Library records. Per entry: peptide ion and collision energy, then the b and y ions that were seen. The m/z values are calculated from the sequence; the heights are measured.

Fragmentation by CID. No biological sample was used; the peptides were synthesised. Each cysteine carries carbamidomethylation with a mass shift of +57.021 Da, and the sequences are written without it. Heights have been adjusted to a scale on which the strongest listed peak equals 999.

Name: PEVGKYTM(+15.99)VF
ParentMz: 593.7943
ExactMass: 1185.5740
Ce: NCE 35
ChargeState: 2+
masses: [227.103,265.155,326.171,383.193,412.190,431.212,461.721,480.747,511.287,513.238,545.268,674.351,676.301,775.398,804.396,861.417,922.434,960.486,1021.502,1089.529]
heights: [230,80,120,50,50,10,180,40,999,40,20,50,40,50,30,220,130,380,70,50]
ion: ["b2","y2","b3","b4","y3","y7^2","b8^2","y8^2","b5","y4","y9^2","b6","y5","b7","y6","y7","b8","y8","b9","y9"]

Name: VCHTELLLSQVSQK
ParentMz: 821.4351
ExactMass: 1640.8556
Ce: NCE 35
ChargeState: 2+
masses: [260.106,362.203,397.165,461.272,498.213,572.832,589.330,591.303,623.356,627.255,640.837,676.362,684.353,691.886,740.340,748.382,771.901,789.446,853.424,902.531,966.508,1015.615,1053.540,1144.657,1181.598,1245.705,1280.667,1367.699,1382.764,1495.757]
heights: [77,154,154,115,154,115,192,77,346,77,77,845,77,999,230,307,384,884,500,423,615,346,192,269,115,307,384,115,192,115]
ion: ["b2","y3","b3","y4","b4","y10^2","y5","b10^2","y11^2","b5","b11^2","y6","b12^2","y12^2","b6","b13^2","y13^2","y7","b7","y8","b8","y9","b9","y10","b10","y11","b11","b12","y12","b13"]

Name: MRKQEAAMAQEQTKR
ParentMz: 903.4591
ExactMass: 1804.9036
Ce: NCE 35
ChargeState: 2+
masses: [288.149,303.214,404.262,416.244,496.253,509.252,532.320,544.302,631.812,637.803,661.363,673.345,695.841,701.832,744.382,752.356,759.888,789.421,815.419,816.403,837.939,860.458,946.460,991.499,1017.497,1062.536,1133.573,1145.555,1262.616,1274.598,1390.674,1402.657,1503.704,1518.769,1631.799]
heights: [84,21,53,126,21,42,494,74,21,32,116,536,21,32,158,63,189,126,147,284,63,242,147,273,147,273,873,168,294,652,179,147,53,379,999]
ion: ["b2","y2","y3","b3","y8^2","b9^2","y4","b4","y11^2","b11^2","y5","b5","y12^2","b12^2","b6","b13^2","y13^2","y6","b7","b14^2","y14^2","y7","b8","y8","b9","y9","y10","b10","y11","b11","y12","b12","b13","y13","b14"]

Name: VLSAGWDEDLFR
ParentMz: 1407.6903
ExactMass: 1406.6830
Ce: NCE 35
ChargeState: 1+
masses: [435.271,550.298,614.330,679.341,729.357,794.368,858.399,973.426,980.447,1037.469,1086.510,1108.506,1195.538,1233.579,1308.622]
heights: [440,240,10,999,10,70,30,90,30,140,30,210,260,10,20]
ion: ["y3","y4","b6","y5","b7","y6","b8","b9","y7","y8","b10","y9","y10","b11","y11"]

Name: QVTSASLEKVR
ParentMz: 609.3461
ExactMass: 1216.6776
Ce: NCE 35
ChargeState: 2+
masses: [228.134,402.282,495.783,531.325,545.317,644.409,731.441,802.478,889.510,990.558]
heights: [125,250,500,250,125,125,500,250,250,999]
ion: ["b2","y3","y9^2","y4","y10^2","y5","y6","y7","y8","y9"]

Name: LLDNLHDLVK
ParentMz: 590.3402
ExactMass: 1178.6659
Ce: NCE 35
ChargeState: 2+
masses: [227.175,246.181,342.202,359.265,411.211,419.743,456.245,467.753,474.292,477.256,533.798,569.329,611.351,706.388,724.435,821.415,838.478,934.499,953.505,1033.568,1066.589]
heights: [130,60,90,180,60,110,100,10,300,859,659,140,569,200,180,230,340,130,999,430,40]
ion: ["b2","y2","b3","y3","b7^2","y7^2","b4","b8^2","y4","y8^2","y9^2","b5","y5","b6","y6","b7","y7","b8","y8","b9","y9"]

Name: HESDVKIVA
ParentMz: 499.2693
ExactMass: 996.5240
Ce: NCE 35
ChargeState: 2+
masses: [189.123,267.109,284.622,302.207,348.669,405.211,430.302,454.745,469.168,529.371,568.236,644.398,696.331,731.430,809.415,860.472]
heights: [90,140,20,30,40,390,30,999,210,130,190,10,240,160,100,60]
ion: ["y2","b2","b5^2","y3","b6^2","b7^2","y4","b8^2","b4","y5","b5","y6","b6","y7","b7","y8"]

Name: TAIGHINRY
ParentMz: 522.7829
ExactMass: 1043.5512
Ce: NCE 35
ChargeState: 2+
masses: [173.092,182.081,286.176,338.182,343.198,351.688,380.198,432.246,436.741,452.225,472.259,480.257,565.309,593.341,702.368,707.383,759.390,872.474]
heights: [70,10,30,50,30,380,390,270,999,400,150,110,440,140,250,20,649,130]
ion: ["b2","y1","b3","y2","b4","y5^2","y6^2","b8^2","y7^2","y3","y8^2","b5","y4","b6","y5","b7","y6","y7"]

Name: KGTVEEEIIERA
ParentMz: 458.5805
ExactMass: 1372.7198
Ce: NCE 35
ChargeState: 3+
masses: [244.645,246.156,301.187,322.666,365.708,375.199,386.240,387.187,430.230,443.729,488.283,500.271,515.282,564.793,601.367,642.843,644.325,730.409,773.368,886.452]
heights: [290,60,190,10,40,539,30,170,340,589,999,360,50,80,120,140,70,20,500,280]
ion: ["y4^2","y2","y5^2","b6^2","y6^2","y3","b4","b7^2","y7^2","b8^2","y4","b9^2","b5","b10^2","y5","b11^2","b6","y6","b7","b8"]

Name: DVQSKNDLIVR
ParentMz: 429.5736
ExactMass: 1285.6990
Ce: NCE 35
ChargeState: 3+
masses: [175.119,194.139,215.103,250.681,274.187,336.669,343.161,365.216,387.271,394.183,450.725,472.780,500.355,507.267,536.809,556.801,558.288,615.382,729.425,787.358,900.442]
heights: [10,20,150,20,180,10,50,30,470,100,400,160,50,150,999,20,20,20,10,70,40]
ion: ["y1","y3^2","b2","y4^2","y2","b6^2","b3","y6^2","y3","b7^2","b8^2","y8^2","y4","b9^2","y9^2","b10^2","b5","y5","y6","b7","b8"]

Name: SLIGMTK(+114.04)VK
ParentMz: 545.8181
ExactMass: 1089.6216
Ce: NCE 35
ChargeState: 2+
masses: [201.123,246.181,314.207,360.707,371.229,389.218,423.231,445.760,472.765,488.319,502.269,589.367,603.317,720.407,777.429,845.455,890.513,944.523]
heights: [190,110,130,50,70,20,90,999,40,350,120,230,60,120,719,290,260,200]
ion: ["b2","y2","b3","y5^2","b4","y6^2","b7^2","y7^2","b8^2","y3","b5","y4","b6","y5","y6","b7","y7","b8"]

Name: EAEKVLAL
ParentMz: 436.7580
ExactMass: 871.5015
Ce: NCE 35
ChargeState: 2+
masses: [132.102,201.087,203.139,316.223,330.130,336.718,371.211,372.237,415.292,543.386,670.377,672.429,741.414]
heights: [344,34,999,172,34,17,69,34,224,172,69,86,121]
ion: ["y1","b2","y2","y3","b3","y6^2","b7^2","y7^2","y4","y5","b6","y6","b7"]

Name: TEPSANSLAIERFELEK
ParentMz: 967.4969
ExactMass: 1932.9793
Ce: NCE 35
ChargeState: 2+
masses: [389.239,665.350,724.891,760.409,803.925,821.452,852.452,871.416,894.444,916.973,950.494,1063.578,1134.615,1247.699,1269.643,1334.731,1448.774,1545.754,1658.838,1703.896,1787.881]
heights: [20,20,10,20,10,70,999,10,20,40,80,60,80,30,20,30,30,40,30,20,20]
ion: ["y3","y5","y12^2","y13^2","y14^2","y6","y15^2","b9","b16^2","y16^2","y7","y8","y9","y10","b12","y11","y12","b14","b15","y15","b16"]

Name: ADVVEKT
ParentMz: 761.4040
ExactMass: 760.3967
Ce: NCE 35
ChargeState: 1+
masses: [248.160,286.140,377.203,385.208,476.271,514.251,575.340,642.346,690.367]
heights: [120,230,200,230,110,999,849,240,10]
ion: ["y2","b3","y3","b4","y4","b5","y5","b6","y6"]